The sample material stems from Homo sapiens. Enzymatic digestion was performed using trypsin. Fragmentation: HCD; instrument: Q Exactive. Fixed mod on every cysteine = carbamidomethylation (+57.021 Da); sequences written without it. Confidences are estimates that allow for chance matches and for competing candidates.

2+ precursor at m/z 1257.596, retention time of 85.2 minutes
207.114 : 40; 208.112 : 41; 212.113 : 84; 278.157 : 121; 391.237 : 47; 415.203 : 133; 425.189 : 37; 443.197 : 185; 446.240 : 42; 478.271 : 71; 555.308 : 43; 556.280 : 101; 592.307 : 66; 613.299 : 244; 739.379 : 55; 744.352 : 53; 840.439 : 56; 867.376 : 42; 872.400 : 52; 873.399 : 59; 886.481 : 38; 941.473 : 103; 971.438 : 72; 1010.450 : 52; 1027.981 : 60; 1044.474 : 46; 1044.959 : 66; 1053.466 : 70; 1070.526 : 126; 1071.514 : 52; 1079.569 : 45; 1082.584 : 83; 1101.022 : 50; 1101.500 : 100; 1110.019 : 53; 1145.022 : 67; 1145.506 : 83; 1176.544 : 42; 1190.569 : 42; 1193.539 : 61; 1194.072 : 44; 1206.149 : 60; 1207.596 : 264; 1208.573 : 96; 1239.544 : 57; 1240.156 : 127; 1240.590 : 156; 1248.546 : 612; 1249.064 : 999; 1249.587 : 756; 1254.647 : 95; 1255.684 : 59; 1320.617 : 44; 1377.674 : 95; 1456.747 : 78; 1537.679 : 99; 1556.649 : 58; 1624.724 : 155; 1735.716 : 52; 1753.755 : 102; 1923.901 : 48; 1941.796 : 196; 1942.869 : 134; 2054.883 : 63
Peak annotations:
mz,ion
278.157,y(2)
391.237,y(3)
478.271,y(4)
592.307,y(5)
739.379,y(6)
840.439,y(7)
941.473,y(8)
1070.526,y(9)
1207.596,y(10)
1377.674,y(12)
1624.724,y(14)
1753.755,y(15)
971.438,y(17)++
1027.981,y(18)++
1101.500,y(19)++
1145.022,y(20)++
1193.539,y(21)++
1190.569,y(10)-NH3
208.112,b(2)-H2O
443.197,b(4)-NH3
556.280,b(5)-NH3
613.299,b(6)-NH3
744.352,b(7)-NH3
872.400,b(8)-H2O
873.399,b(8)-NH3
1556.649,b(14)-NH3
1010.450,b(18)-NH3++
1053.466,b(19)-H2O++
1110.019,b(20)-H2O++
1249.064,parent-NH3++
Shortlist:
1. QPSFLGMESCGIHETTFNSIMK (confidence 0.99)
PTMs: only the fixed ones
Monoisotopic mass: 2513.1389 Da
Bonds covered: 17 of 21
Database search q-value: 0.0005
Specificity: one end was not made by the enzyme
Order not shown by the fragments: G6-M7, S9-C10, G11-I12, M21-K22